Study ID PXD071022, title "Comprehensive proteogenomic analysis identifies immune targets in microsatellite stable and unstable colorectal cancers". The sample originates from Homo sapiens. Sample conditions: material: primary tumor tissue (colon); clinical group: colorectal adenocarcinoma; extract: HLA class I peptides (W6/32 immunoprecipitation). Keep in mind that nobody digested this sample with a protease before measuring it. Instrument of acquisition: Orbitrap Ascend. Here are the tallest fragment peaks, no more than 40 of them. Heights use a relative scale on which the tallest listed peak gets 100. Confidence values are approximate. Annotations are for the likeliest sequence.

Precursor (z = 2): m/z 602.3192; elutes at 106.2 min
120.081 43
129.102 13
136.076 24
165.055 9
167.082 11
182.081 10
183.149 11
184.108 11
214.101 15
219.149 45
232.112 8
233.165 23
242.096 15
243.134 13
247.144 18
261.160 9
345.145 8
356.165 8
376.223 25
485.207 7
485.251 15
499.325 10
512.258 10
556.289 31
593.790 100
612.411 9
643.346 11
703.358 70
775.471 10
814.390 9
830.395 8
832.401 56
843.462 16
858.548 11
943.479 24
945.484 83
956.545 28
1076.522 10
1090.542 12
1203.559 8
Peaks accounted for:
* 120.08 = imm F
* 136.08 = imm Y
* 182.08 = y1
* 233.17 = a2
* 261.16 = b2
* 830.40 = y6
* 943.48 = y7
* 1090.54 = y8
Candidate: IFIEDYLKY
Match probability: 0.99
Mods: none
Precursor mass error: +1.3 ppm
Explained intensity: 18%
Bonds covered: 4 of 8
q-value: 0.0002
Taxon: Homo sapiens
Order taken from the database: E4-K8
Likely co-fragmented peptide: VFLSIKGIYY (2+), giving b2 247.14, y2 345.15, y5 643.35, y7 843.46, b8 858.55, y8 956.55